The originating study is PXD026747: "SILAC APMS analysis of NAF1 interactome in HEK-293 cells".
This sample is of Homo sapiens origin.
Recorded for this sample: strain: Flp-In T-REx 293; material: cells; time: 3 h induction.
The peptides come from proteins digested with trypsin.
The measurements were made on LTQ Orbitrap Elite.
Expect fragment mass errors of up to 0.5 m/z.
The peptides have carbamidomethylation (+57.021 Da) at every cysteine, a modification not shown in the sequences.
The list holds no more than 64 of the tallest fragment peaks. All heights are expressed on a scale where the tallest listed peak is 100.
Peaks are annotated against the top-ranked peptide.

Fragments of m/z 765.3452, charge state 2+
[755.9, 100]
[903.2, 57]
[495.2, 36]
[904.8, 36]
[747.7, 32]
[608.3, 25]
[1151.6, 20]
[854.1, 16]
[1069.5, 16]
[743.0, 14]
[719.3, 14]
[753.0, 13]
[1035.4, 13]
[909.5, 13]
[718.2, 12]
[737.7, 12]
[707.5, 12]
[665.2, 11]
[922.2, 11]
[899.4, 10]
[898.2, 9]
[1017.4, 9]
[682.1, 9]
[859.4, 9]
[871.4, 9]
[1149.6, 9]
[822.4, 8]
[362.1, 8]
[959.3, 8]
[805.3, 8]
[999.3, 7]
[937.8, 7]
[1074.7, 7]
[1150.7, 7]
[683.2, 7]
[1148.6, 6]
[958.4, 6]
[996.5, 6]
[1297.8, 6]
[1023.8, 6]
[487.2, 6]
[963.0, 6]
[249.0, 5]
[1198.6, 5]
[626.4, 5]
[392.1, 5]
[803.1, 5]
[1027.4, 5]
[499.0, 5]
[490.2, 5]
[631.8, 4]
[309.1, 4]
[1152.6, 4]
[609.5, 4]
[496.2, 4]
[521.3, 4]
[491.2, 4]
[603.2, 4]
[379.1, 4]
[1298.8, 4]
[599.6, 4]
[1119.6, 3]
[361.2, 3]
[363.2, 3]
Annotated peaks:
309.1 → y2 +QR[Label:13C(6)]
495.2 → y3 +W
608.3 → y4 +I
707.5 → y5 +V
822.4 → y6 +D
909.5 → y7 +S
1069.5 → y8 +C
1198.6 → y9 +E
665.2 → y10 2+ +M
922.2 → b8
1035.4 → b9 +I
603.2 → b5-H2O
805.3 → b7-H2O
1017.4 → b9-H2O
755.9 → prec-H2O 2+
496.2 → y3 M+1
609.5 → y4 M+1
Peptide candidates:
* EAMECSDVIWQR[Label:13C(6)], 99%
PTMs: a heavy SILAC label on R12; Formula: C57[13C]6H98N18O22S2; Theoretical neutral mass: 1528.6746 Da; Precursor error: +0.8 ppm; Explained intensity: 39%; Backbone bonds with an ion: 9 of 11; From protein: LanC-like protein 2 (LANCL2, Q9NS86); Position in protein: 346-357; Species: Homo sapiens; Precursor neutral mass: 1528.676 Da; Order taken from the database: E1-A2, Q11-R12